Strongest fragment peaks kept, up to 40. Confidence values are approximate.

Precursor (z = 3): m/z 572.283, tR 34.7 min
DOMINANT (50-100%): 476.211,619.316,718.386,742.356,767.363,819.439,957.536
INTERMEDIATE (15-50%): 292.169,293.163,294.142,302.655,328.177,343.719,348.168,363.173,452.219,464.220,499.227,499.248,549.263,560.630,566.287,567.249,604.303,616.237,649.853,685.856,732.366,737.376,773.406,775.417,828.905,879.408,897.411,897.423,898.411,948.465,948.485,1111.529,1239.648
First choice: RLSFDVTEYKEDGR (0.99)
Mods: none
Matched intensity: 50%
Bond coverage: 7 of 13
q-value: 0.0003
From protein: CheW-like domain-containing protein (NEF87_000979, A0ABY6HMF5)
Order not fixed by the main ion series: R1-D5, E11-D12, G13-R14
Peaks accounted for:
y5-17^2+ 294.142
y5^2+ 302.655
y4 476.211
y8^2+ 499.227
p-18^3+ 566.287
y5 604.303
b5 619.316
b6 718.386
b12^2+ 742.356
y6 767.363
b7 819.439
b8 948.485
b9 1111.529
b10 1239.648

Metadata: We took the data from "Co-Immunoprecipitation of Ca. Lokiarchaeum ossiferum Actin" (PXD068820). Organism of origin: Candidatus Lokiarchaeum ossiferum. Sample details: material: formaldehyde-crosslinked cell lysate; treatment: anti-Lokiactin antibody pull-down; extract: immunoprecipitation, on-bead digest. Peptides were generated by digestion with trypsin. Instrument: timsTOF HT.